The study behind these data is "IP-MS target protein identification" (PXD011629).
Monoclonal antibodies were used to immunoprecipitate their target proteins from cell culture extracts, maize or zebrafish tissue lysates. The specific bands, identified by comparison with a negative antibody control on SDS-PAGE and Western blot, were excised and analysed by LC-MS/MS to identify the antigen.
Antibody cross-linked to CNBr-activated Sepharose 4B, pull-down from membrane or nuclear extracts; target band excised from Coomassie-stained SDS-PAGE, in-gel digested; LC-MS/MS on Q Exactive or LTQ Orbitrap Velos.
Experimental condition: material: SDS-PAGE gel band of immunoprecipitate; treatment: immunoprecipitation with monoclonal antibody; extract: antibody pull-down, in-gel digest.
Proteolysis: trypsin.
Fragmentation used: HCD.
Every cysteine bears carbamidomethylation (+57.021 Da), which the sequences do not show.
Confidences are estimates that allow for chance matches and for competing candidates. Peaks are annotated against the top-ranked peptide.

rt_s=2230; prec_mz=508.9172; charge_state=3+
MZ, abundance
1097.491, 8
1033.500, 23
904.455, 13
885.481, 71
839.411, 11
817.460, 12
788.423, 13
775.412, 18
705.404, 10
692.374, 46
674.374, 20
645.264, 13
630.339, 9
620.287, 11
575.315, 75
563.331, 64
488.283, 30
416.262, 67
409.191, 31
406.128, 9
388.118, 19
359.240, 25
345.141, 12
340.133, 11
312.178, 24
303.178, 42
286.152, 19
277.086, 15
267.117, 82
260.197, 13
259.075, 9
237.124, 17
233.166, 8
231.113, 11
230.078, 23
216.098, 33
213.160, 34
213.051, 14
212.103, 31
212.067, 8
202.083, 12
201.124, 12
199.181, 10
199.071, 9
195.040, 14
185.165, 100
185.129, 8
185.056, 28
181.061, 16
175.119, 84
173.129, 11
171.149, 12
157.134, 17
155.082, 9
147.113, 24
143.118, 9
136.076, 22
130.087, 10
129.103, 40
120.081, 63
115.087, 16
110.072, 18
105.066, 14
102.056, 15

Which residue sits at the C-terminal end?
Arginine, R.

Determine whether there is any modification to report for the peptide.
Yes (oxidation on M7).

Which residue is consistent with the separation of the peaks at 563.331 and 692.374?
gap=129.043; residue=glutamate (E); residue mass=129.043

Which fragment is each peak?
[(102.056, "E immonium"), (120.081, "F immonium"), (175.119, "y1"), (185.165, "a2"), (213.160, "b2"), (286.152, "y2-NH3"), (303.178, "y2"), (345.141, "SQE internal"), (388.118, "EEM[+15.9949]-H2O internal"), (406.128, "EEM[+15.9949] internal"), (409.191, "y9+++"), (416.262, "y3"), (563.331, "y4"), (692.374, "y5"), (775.412, "y6-CH4SO"), (839.411, "y6"), (904.455, "y7-CH4SO"), (1033.500, "y8-CH4SO"), (1097.491, "y8")]

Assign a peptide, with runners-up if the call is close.
* LVSQEEM[+15.9949]EFIQR: 99%